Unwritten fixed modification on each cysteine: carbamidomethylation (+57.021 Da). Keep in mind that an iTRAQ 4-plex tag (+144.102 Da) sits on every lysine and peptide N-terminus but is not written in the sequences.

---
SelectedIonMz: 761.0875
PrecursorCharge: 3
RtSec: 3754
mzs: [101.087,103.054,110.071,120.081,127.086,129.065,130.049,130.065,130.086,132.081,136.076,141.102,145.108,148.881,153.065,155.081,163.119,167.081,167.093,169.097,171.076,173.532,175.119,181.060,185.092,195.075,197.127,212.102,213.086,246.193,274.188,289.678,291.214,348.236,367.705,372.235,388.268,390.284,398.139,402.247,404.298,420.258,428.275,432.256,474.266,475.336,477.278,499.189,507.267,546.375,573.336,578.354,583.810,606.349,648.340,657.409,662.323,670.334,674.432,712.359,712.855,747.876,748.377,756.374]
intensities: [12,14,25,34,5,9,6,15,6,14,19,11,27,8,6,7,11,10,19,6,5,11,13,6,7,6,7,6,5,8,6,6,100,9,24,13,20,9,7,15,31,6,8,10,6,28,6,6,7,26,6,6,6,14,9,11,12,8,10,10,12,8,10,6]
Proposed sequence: AVGPHQFLGDQEAIQAAIK
ID confidence: very high
Mods: only the fixed ones; Mass error: -2.8 ppm; Intensity explained: 51%; Bonds covered: 11 of 18; Protein: Bisphosphoglycerate mutase (BPGM, P07738); Protein positions: 228-246; Species: Homo sapiens; Observed mass: 2280.241 Da
Matched peaks: {"Imm-H": 110.07, "Imm-F": 120.08, "int(GP-CO)": 127.09, "tag ion": 145.11, "int(GP)": 155.08, "y1-NH3": 274.19, "y1": 291.21, "b6++": 367.71, "b3": 372.24, "y2": 404.30, "y3": 475.34, "y4": 546.38, "a5": 578.35, "b10++": 583.81, "b5": 606.35, "y5-NH3": 657.41, "y5": 674.43, "b12++": 712.36, "b12++ isotope": 712.86, "b13++": 747.88, "b13++ isotope": 748.38}

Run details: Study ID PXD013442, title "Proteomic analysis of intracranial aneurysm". This sample is of Homo sapiens origin. Sample conditions: material: brain vessel tissue; groups in itraq mix: control and three intracranial aneurysm subgroups (pooled). Digestion protease: trypsin. Peptides were fragmented with HCD and the spectra were recorded on LTQ Orbitrap.